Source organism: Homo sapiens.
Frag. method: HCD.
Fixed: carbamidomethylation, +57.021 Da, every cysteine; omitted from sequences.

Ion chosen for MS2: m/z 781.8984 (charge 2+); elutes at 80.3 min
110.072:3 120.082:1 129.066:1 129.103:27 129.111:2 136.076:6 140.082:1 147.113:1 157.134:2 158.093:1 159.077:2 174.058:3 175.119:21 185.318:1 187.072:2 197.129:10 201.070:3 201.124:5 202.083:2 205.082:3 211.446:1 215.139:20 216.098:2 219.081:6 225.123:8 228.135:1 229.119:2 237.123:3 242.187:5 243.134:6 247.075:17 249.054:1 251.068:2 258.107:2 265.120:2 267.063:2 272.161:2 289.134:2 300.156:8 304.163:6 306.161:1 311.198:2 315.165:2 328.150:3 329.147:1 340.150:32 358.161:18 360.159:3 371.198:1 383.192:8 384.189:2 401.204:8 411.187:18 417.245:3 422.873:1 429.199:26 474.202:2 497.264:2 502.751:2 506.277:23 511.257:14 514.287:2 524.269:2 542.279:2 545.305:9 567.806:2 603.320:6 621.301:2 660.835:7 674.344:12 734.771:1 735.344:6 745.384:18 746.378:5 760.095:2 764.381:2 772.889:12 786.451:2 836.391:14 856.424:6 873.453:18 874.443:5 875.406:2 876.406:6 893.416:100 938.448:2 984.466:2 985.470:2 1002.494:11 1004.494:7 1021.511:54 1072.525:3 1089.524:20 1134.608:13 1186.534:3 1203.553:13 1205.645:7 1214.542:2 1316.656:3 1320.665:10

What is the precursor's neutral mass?
1561.782 Da, obtained as 2 × (m/z − 1.00728).

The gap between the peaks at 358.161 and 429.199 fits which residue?
gap=71.038; residue=alanine (A); residue mass=71.037

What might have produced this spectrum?
- EIDALKGTNDSLMR (prob. 99%)

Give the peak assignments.
175.119 [y1 +R], 306.161 [y2 +M], 506.277 [y4 +SL], 621.301 [y5 +D], 735.344 [y6 +N], 836.391 [y7 +T], 893.416 [y8 +G], 1021.511 [y9 +K], 511.257 [y9++], 1134.608 [y10 +L], 567.806 [y10++], 1205.645 [y11 +A], 603.320 [y11++], 1320.665 [y12 +D], 660.835 [y12++], 243.134 [b2 +EI], 358.161 [b3 +D], 429.199 [b4 +A], 542.279 [b5 +L], 158.093 [y1-NH3], 289.134 [y2-NH3], 875.406 [y8-H2O], 1004.494 [y9-NH3], 502.751 [y9-NH3++], 225.123 [b2-H2O], 340.150 [b3-H2O], 411.187 [b4-H2O], 524.269 [b5-H2O], 215.139 [a2], 401.204 [a4], 514.287 [a5], 772.889 [precursor-H2O++], 159.077 [int. GT], 187.072 [int. DA], 201.124 [int. SL], 216.098 [int. TN], 229.119 [int. ID], 242.187 [int. LK], 300.156 [int. IDA]

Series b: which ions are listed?
b2, b3, b4 and b5.

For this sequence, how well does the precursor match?
Since the calculated m/z is 781.8958, the error works out to +3.4 ppm.